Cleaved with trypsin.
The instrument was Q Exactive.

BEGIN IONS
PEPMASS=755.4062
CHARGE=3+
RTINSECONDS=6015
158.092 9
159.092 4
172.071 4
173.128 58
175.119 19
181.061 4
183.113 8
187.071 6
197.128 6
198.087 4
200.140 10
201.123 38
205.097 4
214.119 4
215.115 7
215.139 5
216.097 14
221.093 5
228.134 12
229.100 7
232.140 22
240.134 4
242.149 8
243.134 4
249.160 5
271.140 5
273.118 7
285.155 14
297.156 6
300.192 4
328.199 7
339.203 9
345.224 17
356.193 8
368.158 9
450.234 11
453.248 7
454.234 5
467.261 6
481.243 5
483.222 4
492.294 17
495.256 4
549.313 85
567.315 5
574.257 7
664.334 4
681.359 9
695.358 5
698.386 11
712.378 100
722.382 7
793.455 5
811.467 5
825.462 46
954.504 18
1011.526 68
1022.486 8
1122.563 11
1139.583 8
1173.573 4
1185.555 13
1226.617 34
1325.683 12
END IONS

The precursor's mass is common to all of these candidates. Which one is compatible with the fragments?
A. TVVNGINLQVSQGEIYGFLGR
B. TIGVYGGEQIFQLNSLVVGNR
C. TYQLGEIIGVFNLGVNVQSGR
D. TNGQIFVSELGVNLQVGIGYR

(A)

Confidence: 99%
Matched peaks: 175.119 (y(1)+); 232.140 (y(2)+); 345.224 (y(3)+); 492.294 (y(4)+); 549.313 (y(5)+); 712.378 (y(6)+); 825.462 (y(7)+); 954.504 (y(8)+); 1011.526 (y(9)+); 1139.583 (y(10)+); 1226.617 (y(11)+); 1325.683 (y(12)+); 201.123 (b(2)+); 300.192 (b(3)+); 698.386 (b(7)+); 811.467 (b(8)+); 158.092 (y(1)-NH3+); 215.115 (y(2)-NH3+); 328.199 (y(3)-NH3+); 695.358 (y(6)-NH3+); 1122.563 (y(10)-NH3+); 183.113 (b(2)-H2O+); 453.248 (b(5)-H2O+); 454.234 (b(5)-NH3+); 567.315 (b(6)-NH3+); 681.359 (b(7)-NH3+); 793.455 (b(8)-H2O+); 173.128 (a(2)+); 172.071 (internal-NG); 187.071 (internal-GE); 198.087 (internal-SQ-H2O); 200.140 (internal-IN-CO); 205.097 (internal-GF); 214.119 (internal-VN); 215.139 (internal-EI-CO); 216.097 (internal-SQ); 221.093 (internal-YG); 228.134 (internal-IN); 242.149 (internal-LQ); 243.134 (internal-EI); 271.140 (internal-VNG); 273.118 (internal-SQG); 285.155 (internal-NGI); 356.193 (internal-NLQ); 368.158 (internal-YGF); 481.243 (internal-IYGF)